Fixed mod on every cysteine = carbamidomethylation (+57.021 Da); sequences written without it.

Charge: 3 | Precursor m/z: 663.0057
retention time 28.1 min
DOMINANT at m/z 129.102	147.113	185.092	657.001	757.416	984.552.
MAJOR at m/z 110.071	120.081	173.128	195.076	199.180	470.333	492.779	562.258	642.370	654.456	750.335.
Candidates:
1. QTDETELSVHETFPLLK [0.45]
2. QTDETELSVHETFPLIK [0.45]
Matched peaks for the leading candidate: 147.113 y1, 470.333 y4, 984.552 y8, 492.779 y8++, 642.370 y11++, 757.416 y13++, 129.102 y1-H2O, 750.335 b13-H2O++, 657.001 prec-H2O+++, 110.071 immonium H, 120.081 immonium F

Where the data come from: The sample: material: biological traces on historical clothing; extract: SDS-PAGE single band, trypsin digest. The protease used was trypsin. Acquisition was done on Orbitrap Astral.